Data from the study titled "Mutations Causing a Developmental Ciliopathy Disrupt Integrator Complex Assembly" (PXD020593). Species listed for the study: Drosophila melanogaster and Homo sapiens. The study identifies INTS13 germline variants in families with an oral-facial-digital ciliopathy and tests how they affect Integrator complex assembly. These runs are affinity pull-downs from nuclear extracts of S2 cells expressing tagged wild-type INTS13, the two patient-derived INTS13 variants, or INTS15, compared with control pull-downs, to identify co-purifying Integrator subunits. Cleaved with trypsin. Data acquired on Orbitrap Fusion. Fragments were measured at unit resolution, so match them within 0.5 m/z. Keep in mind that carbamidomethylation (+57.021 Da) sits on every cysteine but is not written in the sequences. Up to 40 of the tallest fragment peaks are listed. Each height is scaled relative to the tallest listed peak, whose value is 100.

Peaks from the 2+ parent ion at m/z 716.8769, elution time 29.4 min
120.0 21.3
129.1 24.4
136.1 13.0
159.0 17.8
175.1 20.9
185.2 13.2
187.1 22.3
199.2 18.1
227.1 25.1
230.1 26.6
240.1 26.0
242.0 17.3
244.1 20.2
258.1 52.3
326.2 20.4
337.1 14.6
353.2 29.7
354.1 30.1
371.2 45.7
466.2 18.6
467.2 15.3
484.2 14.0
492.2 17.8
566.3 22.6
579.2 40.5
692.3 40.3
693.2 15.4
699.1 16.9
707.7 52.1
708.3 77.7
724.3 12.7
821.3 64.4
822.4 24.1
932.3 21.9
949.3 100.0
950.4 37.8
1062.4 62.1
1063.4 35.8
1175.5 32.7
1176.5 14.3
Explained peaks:
175.1: y1
492.2: y4
579.2: y5
692.3: y6
821.3: y7
949.3: y8
1062.4: y9
1175.5: y10
258.1: b2
371.2: b3
484.2: b4
932.3: y8-NH3
240.1: b2-H2O
353.2: b3-H2O
354.1: b3-NH3
466.2: b4-H2O
724.3: b6-NH3
230.1: a2
707.7: precursor-H2O^2
693.2: y6 M+1
822.4: y7 M+1
950.4: y8 M+1
1063.4: y9 M+1
1176.5: y10 M+1
Ranked matches:
* QEIIQELSSMVR (0.99)
Mods: none | Elemental formula: C60H105N17O21S | Precursor mass error: +0.1 ppm | Matched intensity: 70% | Cleavages seen: 8 of 11 | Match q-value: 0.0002 | Species: Drosophila melanogaster